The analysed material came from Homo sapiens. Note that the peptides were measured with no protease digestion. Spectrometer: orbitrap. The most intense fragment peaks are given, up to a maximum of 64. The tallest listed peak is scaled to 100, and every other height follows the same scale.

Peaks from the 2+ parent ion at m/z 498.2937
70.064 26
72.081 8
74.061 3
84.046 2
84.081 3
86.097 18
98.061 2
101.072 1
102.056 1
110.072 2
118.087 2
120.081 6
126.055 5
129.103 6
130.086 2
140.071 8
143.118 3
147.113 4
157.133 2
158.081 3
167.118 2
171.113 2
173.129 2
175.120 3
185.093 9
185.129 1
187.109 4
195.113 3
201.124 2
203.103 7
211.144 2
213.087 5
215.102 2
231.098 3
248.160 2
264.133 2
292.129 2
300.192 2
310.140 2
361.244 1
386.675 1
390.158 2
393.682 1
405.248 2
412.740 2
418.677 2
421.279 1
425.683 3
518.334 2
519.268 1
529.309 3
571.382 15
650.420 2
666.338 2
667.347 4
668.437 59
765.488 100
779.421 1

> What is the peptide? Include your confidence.
ETPPPLLTK (near certain)

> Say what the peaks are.
147.113: y1 | 248.160: y2 | 361.244: y3 | 571.382: y5 | 668.437: y6 | 765.488: y7 | 231.098: b2 | 129.103: y1-H2O | 130.086: y1-NH3 | 650.420: y6-H2O | 213.087: b2-H2O | 310.140: b3-H2O | 102.056: a1 | 203.103: a2 | 167.118: int(PP-CO) | 195.113: int(PP) | 211.144: int(PL) | 405.248: int(PPPL) | 421.279: int(PPLL) | 518.334: int(PPPLL) | 70.064: imm P | 74.061: imm T | 84.046: imm E-H2O | 84.081: imm K-NH3 | 86.097: imm L/I

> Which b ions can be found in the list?
b2.

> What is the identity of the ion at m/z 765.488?
The peak at m/z 765.488 is assigned to y7, which represents the last 7 residues (PPPLLTK), charge 1+.

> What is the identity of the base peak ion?
The ion y7 accounts for m/z 765.488: the last 7 residues (PPPLLTK), charge 1+.

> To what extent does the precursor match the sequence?
Calculation gives m/z 498.2922, hence an error of +3.0 ppm.